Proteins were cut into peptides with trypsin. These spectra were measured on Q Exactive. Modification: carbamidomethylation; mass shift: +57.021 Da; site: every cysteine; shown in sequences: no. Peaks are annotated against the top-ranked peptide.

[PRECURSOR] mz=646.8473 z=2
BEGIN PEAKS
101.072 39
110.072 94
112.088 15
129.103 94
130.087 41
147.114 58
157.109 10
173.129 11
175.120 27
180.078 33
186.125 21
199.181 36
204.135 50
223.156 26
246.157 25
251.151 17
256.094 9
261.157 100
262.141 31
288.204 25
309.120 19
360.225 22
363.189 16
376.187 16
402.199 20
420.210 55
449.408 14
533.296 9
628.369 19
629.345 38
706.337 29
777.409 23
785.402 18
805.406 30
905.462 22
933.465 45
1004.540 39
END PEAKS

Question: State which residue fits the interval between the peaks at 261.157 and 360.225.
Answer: The gap comes to 99.068. The residue that fits is valine (V), residue mass 99.068.

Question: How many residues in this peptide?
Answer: It has 12 residues.

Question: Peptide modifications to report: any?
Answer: No, none to report.

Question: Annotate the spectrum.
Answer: {"147.11": "y1", "204.14": "y2", "261.16": "y3", "360.23": "y4", "706.34": "b6", "805.41": "b7", "933.47": "b8", "129.10": "y1-H2O", "130.09": "y1-NH3", "186.13": "y2-H2O", "777.41": "a7", "101.07": "immonium Q", "112.09": "immonium R-NH3"}

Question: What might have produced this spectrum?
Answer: RPYMASVQVGGK (99%)

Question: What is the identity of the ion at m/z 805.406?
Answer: The ion at m/z 805.406 is b7, corresponding to the first 7 residues (RPYMASV), charge 1+.

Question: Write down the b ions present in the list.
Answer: b6, b7 and b8.

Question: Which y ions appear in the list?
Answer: y1, y2, y3 and y4.